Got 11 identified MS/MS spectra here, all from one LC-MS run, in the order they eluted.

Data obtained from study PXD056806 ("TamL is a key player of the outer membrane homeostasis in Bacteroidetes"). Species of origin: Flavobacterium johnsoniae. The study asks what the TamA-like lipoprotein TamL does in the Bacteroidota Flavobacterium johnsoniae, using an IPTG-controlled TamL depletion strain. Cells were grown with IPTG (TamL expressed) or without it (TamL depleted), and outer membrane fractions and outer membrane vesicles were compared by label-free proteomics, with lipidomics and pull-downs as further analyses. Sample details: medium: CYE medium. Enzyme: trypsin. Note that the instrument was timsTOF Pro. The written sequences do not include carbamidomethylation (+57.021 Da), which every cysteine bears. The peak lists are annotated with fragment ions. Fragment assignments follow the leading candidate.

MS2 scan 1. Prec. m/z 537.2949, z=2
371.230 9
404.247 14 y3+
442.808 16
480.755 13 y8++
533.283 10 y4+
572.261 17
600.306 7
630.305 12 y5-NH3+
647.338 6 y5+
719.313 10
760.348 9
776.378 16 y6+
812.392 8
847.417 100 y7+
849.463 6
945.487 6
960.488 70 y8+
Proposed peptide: IIAENEKEK
How sure: 99%
Other candidates: none found
Modified residues: none
Matched intensity: 73%
Taxon: Flavobacterium johnsoniae

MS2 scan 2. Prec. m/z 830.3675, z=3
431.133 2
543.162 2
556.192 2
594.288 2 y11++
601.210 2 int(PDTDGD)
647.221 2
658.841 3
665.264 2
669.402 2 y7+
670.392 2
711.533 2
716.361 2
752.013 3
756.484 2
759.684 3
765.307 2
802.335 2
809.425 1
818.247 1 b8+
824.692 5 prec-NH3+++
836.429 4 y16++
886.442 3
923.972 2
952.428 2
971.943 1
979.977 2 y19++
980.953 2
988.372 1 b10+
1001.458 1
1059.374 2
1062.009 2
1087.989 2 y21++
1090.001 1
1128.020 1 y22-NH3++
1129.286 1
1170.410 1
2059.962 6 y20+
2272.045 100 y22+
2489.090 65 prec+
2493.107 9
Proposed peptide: GCPDTDGDGIADKDDKCPTVAGPK
How sure: 90%
Other candidates: none found
Modified residues: only the fixed ones
Matched intensity: 77%

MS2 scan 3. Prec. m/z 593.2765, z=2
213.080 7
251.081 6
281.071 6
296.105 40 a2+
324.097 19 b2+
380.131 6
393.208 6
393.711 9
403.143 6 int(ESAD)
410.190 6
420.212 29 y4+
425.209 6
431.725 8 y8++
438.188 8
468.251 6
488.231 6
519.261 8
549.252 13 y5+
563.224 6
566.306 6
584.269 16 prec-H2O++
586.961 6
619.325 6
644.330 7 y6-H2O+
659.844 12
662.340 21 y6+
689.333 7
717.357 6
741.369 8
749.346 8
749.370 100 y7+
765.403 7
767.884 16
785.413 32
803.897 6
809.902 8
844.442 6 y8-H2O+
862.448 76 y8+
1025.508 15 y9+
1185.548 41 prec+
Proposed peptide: CYISLESADK
How sure: 99%
Other candidates: none found
Modified residues: only the fixed ones
Matched intensity: 65%

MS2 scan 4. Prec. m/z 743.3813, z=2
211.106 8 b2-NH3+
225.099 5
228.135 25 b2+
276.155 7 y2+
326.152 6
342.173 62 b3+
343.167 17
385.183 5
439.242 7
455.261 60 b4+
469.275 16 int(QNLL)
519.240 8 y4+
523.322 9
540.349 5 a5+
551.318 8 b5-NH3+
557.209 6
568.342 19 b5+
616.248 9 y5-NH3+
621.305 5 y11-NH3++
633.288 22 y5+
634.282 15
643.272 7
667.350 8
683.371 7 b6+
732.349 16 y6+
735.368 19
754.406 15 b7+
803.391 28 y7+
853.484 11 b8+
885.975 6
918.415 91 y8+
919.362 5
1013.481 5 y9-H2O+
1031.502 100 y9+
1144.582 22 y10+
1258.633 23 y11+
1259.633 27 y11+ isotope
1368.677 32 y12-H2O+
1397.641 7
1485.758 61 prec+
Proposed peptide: VQNLLDAVNNEEK
How sure: 99%
Other candidates: none found
Modified residues: none
Matched intensity: 85%

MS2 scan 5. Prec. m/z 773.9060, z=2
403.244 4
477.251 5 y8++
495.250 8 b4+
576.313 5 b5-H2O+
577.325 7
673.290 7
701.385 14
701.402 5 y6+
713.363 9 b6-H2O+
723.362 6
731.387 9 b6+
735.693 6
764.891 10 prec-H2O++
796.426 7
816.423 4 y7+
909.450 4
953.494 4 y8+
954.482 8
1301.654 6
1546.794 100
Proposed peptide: VFFTVHDPTTLNR
How sure: 90%
Other candidates: none found
Modified residues: none
Matched intensity: 26%
Taxon: Flavobacterium johnsoniae

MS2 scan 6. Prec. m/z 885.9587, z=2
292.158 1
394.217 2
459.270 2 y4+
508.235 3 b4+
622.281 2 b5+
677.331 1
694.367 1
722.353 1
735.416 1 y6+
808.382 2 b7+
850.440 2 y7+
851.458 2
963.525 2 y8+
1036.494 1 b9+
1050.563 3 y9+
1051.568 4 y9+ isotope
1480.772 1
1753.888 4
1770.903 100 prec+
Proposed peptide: YKTDNVSLDIYGLNR
How sure: 90%
Other candidates: none found
Modified residues: none
Matched intensity: 90%
Taxon: Flavobacterium johnsoniae

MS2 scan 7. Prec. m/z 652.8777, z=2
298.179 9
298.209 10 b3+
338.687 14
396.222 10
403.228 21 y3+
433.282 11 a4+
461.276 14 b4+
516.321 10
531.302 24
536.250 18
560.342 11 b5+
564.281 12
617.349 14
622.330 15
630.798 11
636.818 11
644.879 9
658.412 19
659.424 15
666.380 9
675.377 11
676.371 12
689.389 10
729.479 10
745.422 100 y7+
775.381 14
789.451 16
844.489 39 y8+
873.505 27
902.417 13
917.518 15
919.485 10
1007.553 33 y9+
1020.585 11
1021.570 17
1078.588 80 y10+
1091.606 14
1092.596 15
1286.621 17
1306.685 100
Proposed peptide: ILAYVGAITVER
How sure: 90%
Other candidates: none found
Modified residues: none
Matched intensity: 38%

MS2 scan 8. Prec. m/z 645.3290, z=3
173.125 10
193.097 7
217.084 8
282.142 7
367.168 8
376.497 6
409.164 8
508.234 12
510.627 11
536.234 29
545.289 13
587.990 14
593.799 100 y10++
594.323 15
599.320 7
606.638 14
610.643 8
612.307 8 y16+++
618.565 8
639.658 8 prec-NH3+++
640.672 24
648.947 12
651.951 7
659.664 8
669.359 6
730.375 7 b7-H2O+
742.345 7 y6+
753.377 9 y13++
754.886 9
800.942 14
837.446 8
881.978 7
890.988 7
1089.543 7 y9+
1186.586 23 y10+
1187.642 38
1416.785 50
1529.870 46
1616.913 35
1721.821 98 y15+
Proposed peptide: VISEGYVPPIHDFTMTK
How sure: 90%
Other candidates: none found
Modified residues: none
Matched intensity: 37%

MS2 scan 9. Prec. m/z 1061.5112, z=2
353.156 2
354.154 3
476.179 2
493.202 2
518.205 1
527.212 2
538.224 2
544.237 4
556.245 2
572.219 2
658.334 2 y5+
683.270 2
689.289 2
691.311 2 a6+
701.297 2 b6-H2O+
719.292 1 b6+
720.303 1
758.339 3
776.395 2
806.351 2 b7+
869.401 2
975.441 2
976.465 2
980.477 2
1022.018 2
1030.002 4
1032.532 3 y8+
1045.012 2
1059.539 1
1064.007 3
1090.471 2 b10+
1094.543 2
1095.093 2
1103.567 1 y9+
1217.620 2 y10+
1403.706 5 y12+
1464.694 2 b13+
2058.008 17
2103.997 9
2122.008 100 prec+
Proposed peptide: YSSSFFSVNANLFHM[+15.9949]NLK
How sure: 90%
Other candidates: none found
Modified residues: oxidation on M15
Matched intensity: 61%
Taxon: Flavobacterium johnsoniae

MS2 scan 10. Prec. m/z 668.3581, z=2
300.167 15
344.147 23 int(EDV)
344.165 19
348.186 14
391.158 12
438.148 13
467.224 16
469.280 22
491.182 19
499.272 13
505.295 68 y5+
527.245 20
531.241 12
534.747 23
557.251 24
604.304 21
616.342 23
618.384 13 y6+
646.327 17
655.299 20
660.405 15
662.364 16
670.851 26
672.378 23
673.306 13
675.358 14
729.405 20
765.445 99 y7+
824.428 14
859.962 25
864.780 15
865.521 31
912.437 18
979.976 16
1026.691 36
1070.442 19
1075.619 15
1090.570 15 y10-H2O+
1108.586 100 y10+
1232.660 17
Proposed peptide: NLEDVFISLTGK
How sure: 90%
Other candidates: none found
Modified residues: none
Matched intensity: 33%

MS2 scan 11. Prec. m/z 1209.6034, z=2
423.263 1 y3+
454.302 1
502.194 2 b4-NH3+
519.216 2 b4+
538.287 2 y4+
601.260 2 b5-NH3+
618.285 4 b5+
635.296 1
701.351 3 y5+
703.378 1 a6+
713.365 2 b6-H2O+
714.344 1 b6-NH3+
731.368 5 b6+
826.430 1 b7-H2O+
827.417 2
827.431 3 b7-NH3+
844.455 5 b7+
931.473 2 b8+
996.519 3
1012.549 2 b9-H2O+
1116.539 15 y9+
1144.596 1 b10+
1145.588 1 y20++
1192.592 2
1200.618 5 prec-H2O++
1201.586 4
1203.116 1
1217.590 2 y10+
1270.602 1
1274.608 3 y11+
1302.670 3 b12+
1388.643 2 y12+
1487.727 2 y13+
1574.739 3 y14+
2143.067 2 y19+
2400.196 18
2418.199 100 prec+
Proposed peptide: QFQDVLLSVNGTPGNFYDYLK
How sure: 99%
Other candidates: none found
Modified residues: none
Matched intensity: 84%
Taxon: Flavobacterium johnsoniae